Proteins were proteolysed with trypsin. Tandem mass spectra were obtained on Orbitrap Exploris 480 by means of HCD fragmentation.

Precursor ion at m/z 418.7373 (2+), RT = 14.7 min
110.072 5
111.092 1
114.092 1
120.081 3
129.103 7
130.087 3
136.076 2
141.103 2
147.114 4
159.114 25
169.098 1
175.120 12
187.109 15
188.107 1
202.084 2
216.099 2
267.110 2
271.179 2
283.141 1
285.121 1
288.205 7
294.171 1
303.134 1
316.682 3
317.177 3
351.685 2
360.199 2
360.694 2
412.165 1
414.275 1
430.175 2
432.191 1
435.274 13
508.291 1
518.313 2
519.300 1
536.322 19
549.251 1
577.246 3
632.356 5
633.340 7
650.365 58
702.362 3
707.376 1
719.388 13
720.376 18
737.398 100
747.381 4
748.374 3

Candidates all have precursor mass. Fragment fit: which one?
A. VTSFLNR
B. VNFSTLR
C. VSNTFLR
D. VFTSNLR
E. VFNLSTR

Selected: C, VSNTFLR. How many b and y ions does each candidate match? 2 for A, 3 for B, 7 for C, 3 for D and 2 for E.

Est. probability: 0.99
Peak annotations: 175.120 (y1 +R) | 288.205 (y2 +L) | 435.274 (y3 +F) | 536.322 (y4 +T) | 650.365 (y5 +N) | 737.398 (y6 +S) | 187.109 (b2 +VS) | 271.179 (y2-17) | 518.313 (y4-18) | 519.300 (y4-17) | 632.356 (y5-18) | 633.340 (y5-17) | 316.682 (y5-18^2) | 719.388 (y6-18) | 720.376 (y6-17) | 360.199 (y6-18^2) | 169.098 (b2-18) | 283.141 (b3-18) | 159.114 (a2) | 202.084 (int(SN)) | 216.099 (int(NT)) | 285.121 (int(SNT-18)) | 303.134 (int(SNT)) | 120.081 (F immonium)